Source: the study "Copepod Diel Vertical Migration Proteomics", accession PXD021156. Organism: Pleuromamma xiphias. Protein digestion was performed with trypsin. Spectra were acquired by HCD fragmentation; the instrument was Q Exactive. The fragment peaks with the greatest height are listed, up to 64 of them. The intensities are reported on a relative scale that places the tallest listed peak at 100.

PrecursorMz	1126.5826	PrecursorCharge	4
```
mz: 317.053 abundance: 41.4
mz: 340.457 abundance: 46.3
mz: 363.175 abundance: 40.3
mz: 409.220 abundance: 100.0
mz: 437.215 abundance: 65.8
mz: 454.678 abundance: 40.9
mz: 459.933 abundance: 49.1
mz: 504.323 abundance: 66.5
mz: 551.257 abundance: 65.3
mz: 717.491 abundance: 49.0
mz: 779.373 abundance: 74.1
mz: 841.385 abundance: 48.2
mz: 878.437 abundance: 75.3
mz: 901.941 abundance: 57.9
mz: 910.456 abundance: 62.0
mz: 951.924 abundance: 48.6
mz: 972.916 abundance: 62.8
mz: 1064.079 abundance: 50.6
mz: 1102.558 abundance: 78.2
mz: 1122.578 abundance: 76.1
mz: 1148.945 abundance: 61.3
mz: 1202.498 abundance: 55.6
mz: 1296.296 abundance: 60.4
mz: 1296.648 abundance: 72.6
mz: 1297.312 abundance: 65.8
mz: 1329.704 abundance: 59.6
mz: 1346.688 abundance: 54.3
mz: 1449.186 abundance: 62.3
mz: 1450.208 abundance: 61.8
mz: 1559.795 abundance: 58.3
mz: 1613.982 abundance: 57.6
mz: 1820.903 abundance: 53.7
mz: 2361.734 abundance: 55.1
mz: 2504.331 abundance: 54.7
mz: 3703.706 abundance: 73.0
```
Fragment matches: 409.22: a4, 437.22: b4, 504.32: y4, 551.26: b5, 779.37: b7, 878.44: b8, 1102.56: b10-H2O, 1296.30: b35 3+, 1346.69: y12, 1820.90: b33-NH3 2+
Proposed sequence: LGEHNIDVLEGNE[+14.0157]QFINAAK[+14.0157]IITHPNFNGNTLDNDIMLIK
Assignment confidence: very low
Lower-ranked matches: LGEHNIDVLE[+14.0157]GNE[+14.0157]QFINAAKIITHPNFNGNTLDNDIMLIK (very low); LGEHNIDVLE[+14.0157]GNEQFINAAK[+14.0157]IITHPNFNGNTLDNDIMLIK (very low)
Observed mass: 4502.301 Da